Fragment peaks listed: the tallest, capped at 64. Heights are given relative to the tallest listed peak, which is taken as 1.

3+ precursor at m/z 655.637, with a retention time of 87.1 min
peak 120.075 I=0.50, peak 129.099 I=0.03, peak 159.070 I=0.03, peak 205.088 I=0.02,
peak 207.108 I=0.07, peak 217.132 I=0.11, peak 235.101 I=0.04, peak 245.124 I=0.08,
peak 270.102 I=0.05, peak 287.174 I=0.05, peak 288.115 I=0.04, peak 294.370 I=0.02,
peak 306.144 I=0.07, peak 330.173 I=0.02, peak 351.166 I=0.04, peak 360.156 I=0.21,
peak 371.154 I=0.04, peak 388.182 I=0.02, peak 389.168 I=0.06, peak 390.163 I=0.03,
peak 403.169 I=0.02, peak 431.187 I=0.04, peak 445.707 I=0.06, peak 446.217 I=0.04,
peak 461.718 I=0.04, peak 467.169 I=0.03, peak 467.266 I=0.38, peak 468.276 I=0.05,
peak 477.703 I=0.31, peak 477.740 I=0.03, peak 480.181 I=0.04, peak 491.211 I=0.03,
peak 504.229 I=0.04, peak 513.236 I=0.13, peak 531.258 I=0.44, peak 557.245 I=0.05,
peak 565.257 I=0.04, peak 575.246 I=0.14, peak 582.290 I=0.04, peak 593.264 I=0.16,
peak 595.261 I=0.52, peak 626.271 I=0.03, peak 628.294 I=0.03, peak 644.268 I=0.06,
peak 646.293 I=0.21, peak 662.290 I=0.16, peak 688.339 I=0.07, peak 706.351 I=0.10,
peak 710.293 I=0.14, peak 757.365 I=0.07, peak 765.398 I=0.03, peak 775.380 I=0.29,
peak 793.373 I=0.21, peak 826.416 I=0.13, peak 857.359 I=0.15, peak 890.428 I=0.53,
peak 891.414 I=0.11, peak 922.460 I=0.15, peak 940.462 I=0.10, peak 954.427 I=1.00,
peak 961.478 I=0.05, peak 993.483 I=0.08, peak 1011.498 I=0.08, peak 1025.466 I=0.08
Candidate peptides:
1) TGETGFLSFAPFDPM[Oxidation]GM[Oxidation]K: 99%
Modified residues: oxidation on M15 and oxidation on M17
Cleavages seen: 11 of 17
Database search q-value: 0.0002
From protein: Chlorophyll a-b binding protein, chloroplastic (CHLRE_12g508750v5, A8IKC8)
Residues: 132-149
Taxon: Chlamydomonas reinhardtii
Residues the ladder does not order: T1-E3, G5-F6, P14-M15, G16-K18
Peak identities:
peak 120.075 I=0.50 none, peak 129.099 I=0.03 none, peak 159.070 I=0.03 none, peak 205.088 I=0.02 none,
peak 207.108 I=0.07 none, peak 217.132 I=0.11 none, peak 235.101 I=0.04 none, peak 245.124 I=0.08 none,
peak 270.102 I=0.05 none, peak 287.174 I=0.05 y3-CH4SO, peak 288.115 I=0.04 b3, peak 294.370 I=0.02 none,
peak 306.144 I=0.07 int TGF, peak 330.173 I=0.02 none, peak 351.166 I=0.04 y3, peak 360.156 I=0.21 int PFD,
peak 371.154 I=0.04 b4-H2O, peak 388.182 I=0.02 none, peak 389.168 I=0.06 b4, peak 390.163 I=0.03 none,
peak 403.169 I=0.02 none, peak 431.187 I=0.04 none, peak 445.707 I=0.06 y8-CH4SO^2, peak 446.217 I=0.04 none,
peak 461.718 I=0.04 none, peak 467.169 I=0.03 none, peak 467.266 I=0.38 none, peak 468.276 I=0.05 none,
peak 477.703 I=0.31 y8^2, peak 477.740 I=0.03 none, peak 480.181 I=0.04 none, peak 491.211 I=0.03 none,
peak 504.229 I=0.04 y9-H2O^2, peak 513.236 I=0.13 y9^2, peak 531.258 I=0.44 none, peak 557.245 I=0.05 none,
peak 565.257 I=0.04 none, peak 575.246 I=0.14 b6-H2O, peak 582.290 I=0.04 none, peak 593.264 I=0.16 b6,
peak 595.261 I=0.52 y5, peak 626.271 I=0.03 none, peak 628.294 I=0.03 none, peak 644.268 I=0.06 none,
peak 646.293 I=0.21 y6-CH4SO, peak 662.290 I=0.16 none, peak 688.339 I=0.07 b7-H2O, peak 706.351 I=0.10 b7,
peak 710.293 I=0.14 y6, peak 757.365 I=0.07 none, peak 765.398 I=0.03 none, peak 775.380 I=0.29 b8-H2O,
peak 793.373 I=0.21 b8, peak 826.416 I=0.13 none, peak 857.359 I=0.15 y7, peak 890.428 I=0.53 none,
peak 891.414 I=0.11 none, peak 922.460 I=0.15 none, peak 940.462 I=0.10 b9, peak 954.427 I=1.00 y8,
peak 961.478 I=0.05 none, peak 993.483 I=0.08 b10-H2O, peak 1011.498 I=0.08 b10, peak 1025.466 I=0.08 y9

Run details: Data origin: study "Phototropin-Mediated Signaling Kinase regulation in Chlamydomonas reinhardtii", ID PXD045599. The sample was sourced from Chlamydomonas reinhardtii. enzyme=trypsin. The instrument was TripleTOF 5600.